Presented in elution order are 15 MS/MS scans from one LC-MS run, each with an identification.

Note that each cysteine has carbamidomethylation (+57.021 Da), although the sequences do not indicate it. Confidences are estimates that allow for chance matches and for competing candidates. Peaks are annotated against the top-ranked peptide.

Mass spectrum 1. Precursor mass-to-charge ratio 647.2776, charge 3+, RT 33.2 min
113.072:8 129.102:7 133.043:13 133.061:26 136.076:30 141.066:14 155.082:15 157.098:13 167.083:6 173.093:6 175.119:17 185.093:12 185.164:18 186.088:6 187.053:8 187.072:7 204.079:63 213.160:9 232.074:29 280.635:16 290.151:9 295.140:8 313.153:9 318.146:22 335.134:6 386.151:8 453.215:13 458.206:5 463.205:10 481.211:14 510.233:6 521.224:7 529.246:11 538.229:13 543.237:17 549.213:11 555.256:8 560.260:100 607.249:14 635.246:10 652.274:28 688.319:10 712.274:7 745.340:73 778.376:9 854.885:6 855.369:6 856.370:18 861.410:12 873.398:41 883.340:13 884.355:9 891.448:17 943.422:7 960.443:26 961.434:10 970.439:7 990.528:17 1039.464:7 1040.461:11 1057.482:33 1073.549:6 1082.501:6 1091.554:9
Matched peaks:
175.119 → y1
463.205 → y3
560.260 → y4
280.635 → y4^2
688.319 → y5
745.340 → y6
873.398 → y7
960.443 → y8
1057.482 → y9
529.246 → y9^2
854.885 → y15^2
232.074 → b2
386.151 → b4
549.213 → b5
712.274 → b6
883.340 → b8
543.237 → y4-NH3
856.370 → y7-NH3
1039.464 → y9-H2O
1040.461 → y9-NH3
133.043 → a1
204.079 → a2
155.082 → PG internal
157.098 → PS-CO internal
167.083 → PS-H2O internal
185.093 → PS internal
186.088 → QG internal
295.140 → PSQ-H2O internal
313.153 → PSQ internal
318.146 → PGY internal
335.134 → YGN internal
481.211 → PGYY internal
538.229 → PGYYG internal
652.274 → PGYYGN internal
136.076 → imm(Y)
Peptide: CAPGYYGNPSQGQPCQR
Est. probability: 99%
Elemental formula: C80H118N26O27S2 | Mass error: +0.4 ppm | Protein: Basement membrane-specific heparan sulfate proteoglycan core protein (HSPG2, P98160)

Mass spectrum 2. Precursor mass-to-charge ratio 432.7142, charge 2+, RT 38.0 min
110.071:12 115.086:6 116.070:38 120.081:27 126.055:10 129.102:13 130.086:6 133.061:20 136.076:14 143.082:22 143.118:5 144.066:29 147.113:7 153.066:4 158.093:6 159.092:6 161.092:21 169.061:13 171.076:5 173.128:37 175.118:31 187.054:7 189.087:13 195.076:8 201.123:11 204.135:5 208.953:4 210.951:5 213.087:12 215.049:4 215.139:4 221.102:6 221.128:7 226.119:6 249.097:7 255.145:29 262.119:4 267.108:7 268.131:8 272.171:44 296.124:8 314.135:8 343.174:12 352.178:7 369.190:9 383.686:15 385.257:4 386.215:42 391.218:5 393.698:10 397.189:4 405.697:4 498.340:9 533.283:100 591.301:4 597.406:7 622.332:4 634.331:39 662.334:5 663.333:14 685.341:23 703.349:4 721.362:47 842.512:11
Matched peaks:
175.118 → y1
272.171 → y2
386.215 → y3
533.283 → y4
634.331 → y5
721.362 → y6
144.066 → b1
158.093 → y1-NH3
255.145 → y2-NH3
369.190 → y3-NH3
703.349 → y6-H2O
352.178 → y6-H2O^2
213.087 → b2-H2O
314.135 → b3-H2O
116.070 → a1
161.092 → ST-CO internal
171.076 → ST-H2O internal
189.087 → ST internal
262.119 → FN internal
120.081 → imm(F)
Peptide: (ac)-TSTFNPR
Est. probability: 99%
Elemental formula: C37H57N11O13 | Mass error: +0.1 ppm | Protein: Na(+)/H(+) exchange regulatory cofactor NHE-RF3 (PDZK1, Q5T2W1)

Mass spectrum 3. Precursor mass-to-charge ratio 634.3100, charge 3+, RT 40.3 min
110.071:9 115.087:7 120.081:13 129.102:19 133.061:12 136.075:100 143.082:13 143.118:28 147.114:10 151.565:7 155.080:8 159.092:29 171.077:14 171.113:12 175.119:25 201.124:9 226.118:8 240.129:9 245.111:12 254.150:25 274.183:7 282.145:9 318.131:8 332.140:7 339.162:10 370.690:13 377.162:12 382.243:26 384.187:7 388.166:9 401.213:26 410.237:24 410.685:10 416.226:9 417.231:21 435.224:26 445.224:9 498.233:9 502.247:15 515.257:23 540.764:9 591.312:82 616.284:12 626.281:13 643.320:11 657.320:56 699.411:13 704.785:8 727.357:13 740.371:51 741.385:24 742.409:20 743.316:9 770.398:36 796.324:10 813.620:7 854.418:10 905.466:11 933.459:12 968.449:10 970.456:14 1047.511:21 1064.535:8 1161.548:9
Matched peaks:
175.119 → y1
401.213 → y3
515.257 → y4
643.320 → y5
740.371 → y6
370.690 → y6^2
854.418 → y7
968.449 → y8
657.320 → b5
770.398 → b6
933.459 → b7
1047.511 → b8
1161.548 → b9
384.187 → y3-NH3
498.233 → y4-NH3
626.281 → y5-NH3
742.409 → a6
905.466 → a7
136.075 → imm(Y)
Peptide: REIEELYNNPQNPER
Est. probability: 99%
Elemental formula: C80H125N25O29 | Mass error: +0.4 ppm | Protein: Maltase-glucoamylase (MGAM, O43451)

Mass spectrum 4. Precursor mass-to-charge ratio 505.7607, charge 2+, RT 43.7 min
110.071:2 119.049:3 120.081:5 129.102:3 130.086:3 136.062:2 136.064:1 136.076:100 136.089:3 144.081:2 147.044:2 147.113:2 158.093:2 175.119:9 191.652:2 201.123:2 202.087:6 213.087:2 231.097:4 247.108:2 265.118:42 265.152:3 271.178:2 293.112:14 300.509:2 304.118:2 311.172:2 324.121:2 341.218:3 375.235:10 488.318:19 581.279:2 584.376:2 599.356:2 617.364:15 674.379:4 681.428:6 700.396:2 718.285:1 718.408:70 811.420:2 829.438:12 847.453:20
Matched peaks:
175.119 → y1
375.235 → y3
488.318 → y4
617.364 → y5
718.408 → y6
847.453 → y7
293.112 → b2
158.093 → y1-NH3
271.178 → y2-NH3
599.356 → y5-H2O
700.396 → y6-H2O
829.438 → y7-H2O
265.118 → a2
201.123 → LS internal
213.087 → ET-H2O internal
231.097 → ET internal
136.076 → imm(Y)
Peptide: YETELSLR
Est. probability: 99%
Elemental formula: C44H71N11O16 | Mass error: -1.2 ppm

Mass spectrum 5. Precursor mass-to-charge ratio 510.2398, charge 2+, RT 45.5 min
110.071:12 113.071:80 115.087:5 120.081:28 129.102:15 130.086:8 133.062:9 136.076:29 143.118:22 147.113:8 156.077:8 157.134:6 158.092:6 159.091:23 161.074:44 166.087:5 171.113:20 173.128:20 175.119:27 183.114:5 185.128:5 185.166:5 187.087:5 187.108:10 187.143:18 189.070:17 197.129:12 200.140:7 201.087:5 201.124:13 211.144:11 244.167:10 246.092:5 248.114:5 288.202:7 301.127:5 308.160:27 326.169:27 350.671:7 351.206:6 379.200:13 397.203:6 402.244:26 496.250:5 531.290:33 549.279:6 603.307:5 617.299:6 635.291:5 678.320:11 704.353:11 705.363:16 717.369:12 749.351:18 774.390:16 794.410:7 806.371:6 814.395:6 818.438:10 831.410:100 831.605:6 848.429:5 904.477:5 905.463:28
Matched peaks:
175.119 → y1
288.202 → y2
402.244 → y4
531.290 → y5
717.369 → y6
774.390 → y7
831.410 → y8
189.070 → b2
246.092 → b3
158.092 → y1-NH3
350.671 → y6-NH3^2
814.395 → y8-NH3
161.074 → a2
159.091 → imm(W)
Peptide: GMGGWEGGIR
Est. probability: 99%
Elemental formula: C43H66N14O13S | Mass error: -0.4 ppm

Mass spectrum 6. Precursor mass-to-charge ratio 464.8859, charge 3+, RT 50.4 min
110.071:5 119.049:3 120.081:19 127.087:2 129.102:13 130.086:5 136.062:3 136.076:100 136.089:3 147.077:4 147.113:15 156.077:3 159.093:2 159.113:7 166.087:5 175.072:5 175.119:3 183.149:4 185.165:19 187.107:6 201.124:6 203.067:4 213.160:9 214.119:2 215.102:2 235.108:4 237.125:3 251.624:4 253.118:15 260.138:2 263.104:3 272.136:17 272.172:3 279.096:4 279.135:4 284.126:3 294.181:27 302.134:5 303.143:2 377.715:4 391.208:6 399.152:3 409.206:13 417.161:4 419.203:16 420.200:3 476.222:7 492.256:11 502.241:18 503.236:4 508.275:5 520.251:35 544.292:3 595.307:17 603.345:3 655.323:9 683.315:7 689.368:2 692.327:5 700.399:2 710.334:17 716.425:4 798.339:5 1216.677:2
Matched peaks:
147.113 → y1
294.181 → y2
409.206 → y3
508.275 → y4
595.307 → y5
710.334 → y6
272.136 → b2
419.203 → b3
520.251 → b4
683.315 → b5
798.339 → b6
129.102 → y1-H2O
130.086 → y1-NH3
692.327 → y6-H2O
502.241 → b4-H2O
251.624 → b4-H2O^2
391.208 → a3
492.256 → a4
655.323 → a5
159.113 → SV-CO internal
175.072 → DS-CO internal
187.107 → SV internal
203.067 → DS internal
215.102 → VD internal
235.108 → DF-CO internal
263.104 → DF internal
279.096 → YD internal
284.126 → DSV-H2O internal
302.134 → DSV internal
417.161 → DSVD internal
120.081 → imm(F)
136.076 → imm(Y)
Peptide: RDFTYDSVDFK
Est. probability: 99%
Elemental formula: C63H89N15O21 | Mass error: +0.1 ppm | Protein: Maltase-glucoamylase (MGAM, O43451)

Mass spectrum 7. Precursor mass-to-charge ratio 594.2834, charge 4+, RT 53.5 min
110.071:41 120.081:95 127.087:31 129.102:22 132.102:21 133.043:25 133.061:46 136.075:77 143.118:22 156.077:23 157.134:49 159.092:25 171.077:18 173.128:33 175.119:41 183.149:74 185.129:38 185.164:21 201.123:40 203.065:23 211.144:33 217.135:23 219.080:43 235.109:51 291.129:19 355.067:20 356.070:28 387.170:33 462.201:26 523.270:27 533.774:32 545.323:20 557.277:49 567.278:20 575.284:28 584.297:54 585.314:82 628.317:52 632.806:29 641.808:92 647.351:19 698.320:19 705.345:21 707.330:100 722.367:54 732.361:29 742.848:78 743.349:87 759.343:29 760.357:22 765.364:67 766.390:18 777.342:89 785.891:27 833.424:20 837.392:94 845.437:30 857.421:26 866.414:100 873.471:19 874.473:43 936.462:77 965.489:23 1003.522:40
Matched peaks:
175.119 → y1
557.277 → y5
628.317 → y6
765.364 → y7
866.414 → y8
965.489 → y9
533.774 → y10^2
584.297 → y11^2
641.808 → y12^2
707.330 → y13^2
742.848 → y14^2
219.080 → b2
462.201 → b5
575.284 → b6
777.342 → b8
632.806 → y12-H2O^2
698.320 → y13-H2O^2
387.170 → b4-H2O
759.343 → b8-H2O
110.071 → imm(H)
743.349 → y14^2 13C
Peptide: M(ox)ASVGLSDIAMDTTVTHATSHGR
Est. probability: 99%
Elemental formula: C96H160N30O36S2 | Mass error: -0.3 ppm | Protein: Basement membrane-specific heparan sulfate proteoglycan core protein (HSPG2, P98160)

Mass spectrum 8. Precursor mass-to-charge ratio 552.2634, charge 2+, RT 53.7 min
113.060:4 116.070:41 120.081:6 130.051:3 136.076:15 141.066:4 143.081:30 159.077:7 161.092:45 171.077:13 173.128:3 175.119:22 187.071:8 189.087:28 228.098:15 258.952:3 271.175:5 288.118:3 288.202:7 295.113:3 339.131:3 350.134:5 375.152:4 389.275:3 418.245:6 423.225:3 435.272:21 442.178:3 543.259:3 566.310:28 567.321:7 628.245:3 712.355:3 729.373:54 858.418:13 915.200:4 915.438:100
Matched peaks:
175.119 → y1
288.202 → y2
435.272 → y3
566.310 → y4
729.373 → y5
858.418 → y6
915.438 → y7
189.087 → b2
375.152 → b4
271.175 → y2-NH3
418.245 → y3-NH3
712.355 → y5-NH3
171.077 → b2-H2O
228.098 → b3-H2O
161.092 → a2
543.259 → parent-H2O^2
141.066 → TG-H2O internal
159.077 → TG internal
187.071 → GE internal
288.118 → TGE internal
295.113 → YM internal
350.134 → GEY internal
442.178 → YMF internal
120.081 → imm(F)
136.076 → imm(Y)
Peptide: STGEYMFIR
Est. probability: 99%
Elemental formula: C49H74N12O15S | Mass error: +0.5 ppm | Protein: Cubilin (CUBN, O60494)

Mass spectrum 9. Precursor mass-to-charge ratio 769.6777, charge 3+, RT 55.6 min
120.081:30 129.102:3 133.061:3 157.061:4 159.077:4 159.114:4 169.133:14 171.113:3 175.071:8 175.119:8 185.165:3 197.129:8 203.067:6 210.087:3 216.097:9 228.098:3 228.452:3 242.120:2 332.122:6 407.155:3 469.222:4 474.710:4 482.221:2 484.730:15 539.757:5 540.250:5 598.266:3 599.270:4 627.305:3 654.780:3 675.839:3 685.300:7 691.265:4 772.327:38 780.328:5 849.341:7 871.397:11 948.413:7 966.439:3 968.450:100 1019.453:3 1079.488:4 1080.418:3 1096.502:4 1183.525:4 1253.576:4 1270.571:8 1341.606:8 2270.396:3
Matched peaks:
175.119 → y1
469.222 → y3
598.266 → y4
685.300 → y5
772.327 → y6
871.397 → y7
968.450 → y8
484.730 → y8^2
1096.502 → y9
1183.525 → y10
1270.571 → y11
1341.606 → y12
203.067 → b2
407.155 → b4
1079.488 → y9-NH3
539.757 → y9-H2O^2
540.250 → y9-NH3^2
332.122 → b3-H2O
691.265 → b7-H2O
849.341 → b9-H2O
948.413 → b10-H2O
1019.453 → b11-H2O
175.071 → a2
159.077 → AS internal
169.133 → PV-CO internal
171.113 → VA internal
197.129 → PV internal
216.097 → SQ internal
120.081 → imm(F)
Peptide: DSFGSSQASVASSQPVSSEMYR
Est. probability: 99%
Elemental formula: C95H147N27O38S | Mass error: -0.4 ppm | Protein: Disabled homolog 2 (DAB2, P98082)

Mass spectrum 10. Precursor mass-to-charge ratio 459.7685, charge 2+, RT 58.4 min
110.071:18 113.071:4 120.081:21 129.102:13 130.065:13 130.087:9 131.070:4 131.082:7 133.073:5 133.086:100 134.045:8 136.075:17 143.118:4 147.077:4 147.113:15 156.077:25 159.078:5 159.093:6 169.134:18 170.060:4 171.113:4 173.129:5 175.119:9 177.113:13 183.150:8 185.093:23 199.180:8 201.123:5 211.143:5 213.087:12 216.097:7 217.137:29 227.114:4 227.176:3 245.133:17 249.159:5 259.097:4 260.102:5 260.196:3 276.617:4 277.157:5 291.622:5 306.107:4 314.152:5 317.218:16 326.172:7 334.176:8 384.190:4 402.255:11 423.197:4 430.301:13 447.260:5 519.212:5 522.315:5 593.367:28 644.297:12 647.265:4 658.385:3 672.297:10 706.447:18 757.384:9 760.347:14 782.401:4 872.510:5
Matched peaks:
147.113 → y1
260.196 → y2
317.218 → y3
430.301 → y4
593.367 → y5
706.447 → y6
402.255 → y7^2
213.087 → b2
326.172 → b3
129.102 → y1-H2O
130.087 → y1-NH3
185.093 → a2
334.176 → YIG internal
447.260 → LYIG internal
136.075 → imm(Y)
Peptide: DPLYIGLK
Est. probability: 99%
Elemental formula: C44H71N9O12 | Mass error: +0.2 ppm | Protein: NADP-dependent malic enzyme, mitochondrial (ME3, Q16798)

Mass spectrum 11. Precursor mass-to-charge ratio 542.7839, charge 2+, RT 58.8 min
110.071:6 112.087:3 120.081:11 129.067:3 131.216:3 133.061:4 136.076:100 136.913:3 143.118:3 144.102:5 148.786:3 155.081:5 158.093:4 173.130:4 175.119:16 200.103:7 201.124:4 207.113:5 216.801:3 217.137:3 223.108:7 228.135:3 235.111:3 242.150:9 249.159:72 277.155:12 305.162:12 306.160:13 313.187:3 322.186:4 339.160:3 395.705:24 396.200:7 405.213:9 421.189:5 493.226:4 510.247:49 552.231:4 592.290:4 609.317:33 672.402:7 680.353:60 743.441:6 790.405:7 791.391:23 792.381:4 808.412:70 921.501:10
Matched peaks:
175.119 → y1
322.186 → y2
510.247 → y4
609.317 → y5
305.162 → y5^2
680.353 → y6
808.412 → y7
921.501 → y8
277.155 → b2
405.213 → b3
158.093 → y1-NH3
493.226 → y4-NH3
592.290 → y5-NH3
791.391 → y7-NH3
396.200 → y7-NH3^2
249.159 → a2
200.103 → QA internal
228.135 → AVG internal
242.150 → LQ internal
313.187 → LQA internal
112.087 → imm(R-NH3)
120.081 → imm(F)
136.076 → imm(Y)
Peptide: YLQAVGMFR
Est. probability: 99%
Elemental formula: C50H77N13O12S | Mass error: -0.3 ppm | Protein: Cytoplasmic aconitate hydratase (ACO1, P21399)

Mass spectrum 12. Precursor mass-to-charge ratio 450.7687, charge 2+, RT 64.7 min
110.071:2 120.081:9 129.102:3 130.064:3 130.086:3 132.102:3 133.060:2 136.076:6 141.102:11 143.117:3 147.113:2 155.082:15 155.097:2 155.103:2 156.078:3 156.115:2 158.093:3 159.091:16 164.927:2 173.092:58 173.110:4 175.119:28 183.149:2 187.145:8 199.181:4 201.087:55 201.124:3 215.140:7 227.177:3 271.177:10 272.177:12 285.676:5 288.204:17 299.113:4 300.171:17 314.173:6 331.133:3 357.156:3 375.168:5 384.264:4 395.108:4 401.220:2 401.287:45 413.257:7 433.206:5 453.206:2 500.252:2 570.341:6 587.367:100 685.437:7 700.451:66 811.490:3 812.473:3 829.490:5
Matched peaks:
175.119 → y1
288.204 → y2
401.287 → y3
587.367 → y4
700.451 → y5
829.490 → y6
201.087 → b2
314.173 → b3
500.252 → b4
158.093 → y1-NH3
271.177 → y2-NH3
384.264 → y3-NH3
570.341 → y4-NH3
285.676 → y4-NH3^2
811.490 → y6-H2O
812.473 → y6-NH3
173.092 → a2
199.181 → LI-CO internal
227.177 → LI internal
272.177 → IW-CO internal
300.171 → IW internal
413.257 → IWL internal
159.091 → imm(W)
Peptide: AEIWLIR
Est. probability: 99%
Elemental formula: C43H69N11O10 | Mass error: -0.0 ppm

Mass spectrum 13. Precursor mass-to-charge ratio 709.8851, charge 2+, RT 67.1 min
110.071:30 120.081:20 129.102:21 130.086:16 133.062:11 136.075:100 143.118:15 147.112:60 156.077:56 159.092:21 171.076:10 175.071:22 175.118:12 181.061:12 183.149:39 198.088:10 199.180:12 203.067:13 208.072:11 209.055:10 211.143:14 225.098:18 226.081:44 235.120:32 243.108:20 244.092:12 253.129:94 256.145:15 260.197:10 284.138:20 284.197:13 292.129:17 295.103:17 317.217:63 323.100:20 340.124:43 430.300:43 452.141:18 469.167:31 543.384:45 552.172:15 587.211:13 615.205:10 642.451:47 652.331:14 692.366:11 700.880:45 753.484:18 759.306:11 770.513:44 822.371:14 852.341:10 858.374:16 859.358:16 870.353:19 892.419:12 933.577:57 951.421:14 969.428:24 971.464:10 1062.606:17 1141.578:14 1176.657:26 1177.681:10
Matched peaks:
147.112 → y1
260.197 → y2
317.217 → y3
430.300 → y4
543.384 → y5
642.451 → y6
770.513 → y7
933.577 → y8
1062.606 → y9
1176.657 → y10
243.108 → b2
129.102 → y1-H2O
130.086 → y1-NH3
753.484 → y7-NH3
225.098 → b2-H2O
226.081 → b2-NH3
340.124 → b3-NH3
469.167 → b4-NH3
759.306 → b6-H2O
858.374 → b7-H2O
859.358 → b7-NH3
971.464 → b8-H2O
700.880 → parent-H2O^2
244.092 → NE internal
284.197 → LLG internal
292.129 → YQ internal
136.075 → imm(Y)
Peptide: QNNEYQVLLGIK
Est. probability: 99%
Elemental formula: C63H103N17O20 | Mass error: -0.6 ppm | Protein: Keratin, type I cytoskeletal 23 (KRT23, Q9C075)

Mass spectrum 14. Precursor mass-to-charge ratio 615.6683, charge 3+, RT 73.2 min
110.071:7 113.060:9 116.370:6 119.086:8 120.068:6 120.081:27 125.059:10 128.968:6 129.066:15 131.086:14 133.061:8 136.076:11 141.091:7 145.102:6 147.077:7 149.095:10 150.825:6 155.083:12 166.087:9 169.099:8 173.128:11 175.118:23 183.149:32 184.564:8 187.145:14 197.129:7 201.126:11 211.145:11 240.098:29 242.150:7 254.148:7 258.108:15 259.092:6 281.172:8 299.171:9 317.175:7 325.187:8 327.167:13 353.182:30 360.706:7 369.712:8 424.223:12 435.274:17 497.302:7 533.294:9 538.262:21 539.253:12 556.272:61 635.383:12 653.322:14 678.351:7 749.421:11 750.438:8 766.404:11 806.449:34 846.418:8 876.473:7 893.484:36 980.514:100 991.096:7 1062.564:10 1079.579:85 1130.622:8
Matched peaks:
175.118 → y1
435.274 → y3
635.383 → y5
749.421 → y6
806.449 → y7
893.484 → y8
980.514 → y9
1079.579 → y10
258.108 → b2
556.272 → b5
653.322 → b6
766.404 → b7
1062.564 → y10-NH3
240.098 → b2-H2O
353.182 → b3-H2O
424.223 → b4-H2O
538.262 → b5-H2O
183.149 → PI-CO internal
211.145 → PI internal
242.150 → QL internal
299.171 → LAN internal
325.187 → NPI internal
120.081 → imm(F)
Peptide: EQLANPIVSSGNSLFLR
Est. probability: 99%
Elemental formula: C81H133N23O26 | Mass error: +2.1 ppm | Protein: Cubilin (CUBN, O60494)

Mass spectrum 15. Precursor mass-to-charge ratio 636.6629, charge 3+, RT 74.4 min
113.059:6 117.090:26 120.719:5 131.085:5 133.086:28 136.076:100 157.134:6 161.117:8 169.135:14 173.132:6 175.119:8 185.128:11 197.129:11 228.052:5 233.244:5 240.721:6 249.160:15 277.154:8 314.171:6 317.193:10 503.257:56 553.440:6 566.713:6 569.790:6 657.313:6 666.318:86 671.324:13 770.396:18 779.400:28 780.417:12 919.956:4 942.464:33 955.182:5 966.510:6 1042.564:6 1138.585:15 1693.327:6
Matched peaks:
175.119 → y1
317.193 → y3
503.257 → y5
666.318 → y6
779.400 → y7
942.464 → y8
1138.585 → y10
569.790 → y10^2
185.128 → b2
314.171 → b3
671.324 → b6
770.396 → b7
966.510 → b9
157.134 → a2
169.135 → VP-CO internal
197.129 → VP internal
249.160 → YL-CO internal
277.154 → YL internal
136.076 → imm(Y)
Peptide: LAEELDVPVYLYGEAAR
Est. probability: 99%
Elemental formula: C87H134N20O28 | Mass error: -0.4 ppm | Protein: Formimidoyltransferase-cyclodeaminase (FTCD, O95954)

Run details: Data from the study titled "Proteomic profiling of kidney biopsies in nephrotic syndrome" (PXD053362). Organism: Homo sapiens. Conditions of this sample: material: laser-microdissected kidney biopsy tissue (FFPE); clinical group: idiopathic nephrotic syndrome. The enzyme used for digestion was trypsin. These are HCD spectra acquired on Orbitrap Exploris 480.